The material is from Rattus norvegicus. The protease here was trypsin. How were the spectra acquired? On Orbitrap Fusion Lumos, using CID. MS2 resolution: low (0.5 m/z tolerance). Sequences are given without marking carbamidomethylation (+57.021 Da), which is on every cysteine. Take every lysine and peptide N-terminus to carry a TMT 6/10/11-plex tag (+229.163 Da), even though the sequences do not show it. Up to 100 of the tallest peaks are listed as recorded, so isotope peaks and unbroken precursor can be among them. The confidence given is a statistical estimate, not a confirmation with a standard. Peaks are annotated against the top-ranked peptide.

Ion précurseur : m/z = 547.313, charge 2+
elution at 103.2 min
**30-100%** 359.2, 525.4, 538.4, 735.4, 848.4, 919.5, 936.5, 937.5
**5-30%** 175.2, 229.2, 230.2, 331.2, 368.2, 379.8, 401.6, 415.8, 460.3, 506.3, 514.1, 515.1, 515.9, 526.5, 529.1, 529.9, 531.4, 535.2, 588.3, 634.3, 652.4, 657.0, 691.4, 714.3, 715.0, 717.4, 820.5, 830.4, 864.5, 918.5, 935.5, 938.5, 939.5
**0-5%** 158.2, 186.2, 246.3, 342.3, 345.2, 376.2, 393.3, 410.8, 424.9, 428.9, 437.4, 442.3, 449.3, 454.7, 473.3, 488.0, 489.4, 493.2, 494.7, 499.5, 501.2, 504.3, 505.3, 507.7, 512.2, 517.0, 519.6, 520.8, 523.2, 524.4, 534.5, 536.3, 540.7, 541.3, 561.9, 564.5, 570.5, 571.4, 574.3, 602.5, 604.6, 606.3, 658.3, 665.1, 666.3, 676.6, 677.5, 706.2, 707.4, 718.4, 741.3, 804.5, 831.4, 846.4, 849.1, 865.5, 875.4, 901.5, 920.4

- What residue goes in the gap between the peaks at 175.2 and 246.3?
  The separation is 71.1, consistent with alanine (A) at residue mass 71.0.

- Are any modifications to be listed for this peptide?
  None to report.

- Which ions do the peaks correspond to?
  y1 +R at 175.2 | y2 +A at 246.3 | y4 +TI at 460.3 | y5 +Q at 588.3 | y6 +F at 735.4 | b2 +EF at 506.3 | b3 +Q at 634.3 | b5 +TI at 848.4 | b6 +A at 919.5 | y2-NH3 at 229.2 | y3-NH3 at 342.3 | y4-H2O at 442.3 | y5-NH3 at 571.4 | b5-H2O at 830.4 | b6-H2O at 901.5 | a1 at 331.2 | a3 at 606.3 | a5 at 820.5 | y3 or b1 at 359.2 | b4-H2O or y6-H2O at 717.4 | precursor-H2O(2+) at 538.4 | b6 M+1 at 920.4

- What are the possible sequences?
  EFQTIAR
P(correct): 99%

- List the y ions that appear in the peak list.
  y1, y2, y4, y5 and y6.

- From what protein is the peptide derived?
  Medium-chain specific acyl-CoA dehydrogenase, mitochondrial (Acadm, P08503), residues 47 to 53.